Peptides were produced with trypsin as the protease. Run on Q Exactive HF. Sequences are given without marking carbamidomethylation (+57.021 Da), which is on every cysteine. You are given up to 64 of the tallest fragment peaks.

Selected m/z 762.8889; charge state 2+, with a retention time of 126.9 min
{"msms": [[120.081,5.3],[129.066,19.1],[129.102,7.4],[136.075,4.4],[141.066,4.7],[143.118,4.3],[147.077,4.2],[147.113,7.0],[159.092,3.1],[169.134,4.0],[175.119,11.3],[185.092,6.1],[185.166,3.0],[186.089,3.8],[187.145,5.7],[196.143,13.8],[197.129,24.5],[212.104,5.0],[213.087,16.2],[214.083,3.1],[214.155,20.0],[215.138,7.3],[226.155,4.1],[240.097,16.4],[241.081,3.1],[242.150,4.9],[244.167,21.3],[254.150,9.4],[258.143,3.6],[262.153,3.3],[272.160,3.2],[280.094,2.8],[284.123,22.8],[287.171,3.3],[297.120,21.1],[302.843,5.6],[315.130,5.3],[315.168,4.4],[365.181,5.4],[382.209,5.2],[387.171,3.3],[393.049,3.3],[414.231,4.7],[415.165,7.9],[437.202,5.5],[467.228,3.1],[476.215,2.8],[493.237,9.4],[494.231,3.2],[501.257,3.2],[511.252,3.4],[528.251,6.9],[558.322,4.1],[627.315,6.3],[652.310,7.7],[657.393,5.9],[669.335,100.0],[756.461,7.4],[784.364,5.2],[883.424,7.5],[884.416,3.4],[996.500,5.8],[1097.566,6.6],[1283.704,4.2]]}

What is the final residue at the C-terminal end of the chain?
That is arginine (R).

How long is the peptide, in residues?
13 residues in total.

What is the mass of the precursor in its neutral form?
The expression (m/z − 1.00728) × 2 evaluates to 1523.763 Da.

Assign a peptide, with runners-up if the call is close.
EQGLTIVDPSYFR
Certainty: 99%

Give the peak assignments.
175.119  y(1)
669.335  y(5)
784.364  y(6)
883.424  y(7)
996.500  y(8)
1097.566  y(9)
315.130  b(3)
652.310  y(5)-NH3
240.097  b(2)-H2O
241.081  b(2)-NH3
297.120  b(3)-H2O
511.252  b(5)-H2O
254.150  int(GLT-H2O)
272.160  int(GLT)
120.081  immonium F
136.075  immonium Y
Another precursor seems to contribute: QLPDAMIVVTGGVPK, charge 2, m/z 762.93; its peaks: y(1) 147.113, b(2) 242.150, y(2) 244.167, y(6) 558.322, y(7) 657.393, y(8) 756.461, y(13) 1283.704